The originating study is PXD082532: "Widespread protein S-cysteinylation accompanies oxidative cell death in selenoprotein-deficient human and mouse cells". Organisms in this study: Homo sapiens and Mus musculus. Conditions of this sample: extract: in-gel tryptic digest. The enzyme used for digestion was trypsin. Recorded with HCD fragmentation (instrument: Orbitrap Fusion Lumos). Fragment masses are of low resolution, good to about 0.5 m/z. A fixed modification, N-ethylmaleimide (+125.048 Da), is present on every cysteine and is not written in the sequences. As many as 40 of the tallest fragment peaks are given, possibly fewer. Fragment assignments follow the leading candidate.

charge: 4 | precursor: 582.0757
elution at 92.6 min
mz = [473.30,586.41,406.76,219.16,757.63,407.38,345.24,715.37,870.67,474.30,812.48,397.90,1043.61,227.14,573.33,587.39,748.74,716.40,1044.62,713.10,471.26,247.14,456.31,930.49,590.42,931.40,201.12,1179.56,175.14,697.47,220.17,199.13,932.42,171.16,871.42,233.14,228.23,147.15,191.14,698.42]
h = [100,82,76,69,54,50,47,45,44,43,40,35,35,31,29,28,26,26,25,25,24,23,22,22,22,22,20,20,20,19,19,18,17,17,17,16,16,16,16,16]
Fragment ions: y1 175.14, y3 345.24, y4 473.30, y5 586.41, y6 715.37, y7 812.48, y7++ 406.76, b1 171.16, b5 573.33, b8 930.49, b9 1043.61, b14++ 757.63, b16++ 870.67, y6-H2O 697.47, b4-H2O or y4-NH3 456.31, b13-H2O++ or y20-H2O+++ 713.10, y5 isotope 587.39, y6 isotope 716.40, b9 isotope 1044.62
Top hit: [+42.0106]-KFGVVLDEIKPSSAPELQAVR [0.85]
PTMs: acetylation on the N-terminus
Formula: C105H173N27O32
Error: -0.1 ppm
Cleavages seen: 10 of 20
Protein match: Coatomer subunit epsilon (COPE, O14579)
Location: 65-85
Organism: Homo sapiens
Measured neutral mass: 2324.274 Da
Residues whose order the peaks leave open: F2-V5, L6-E8, K10-A14, A19-V20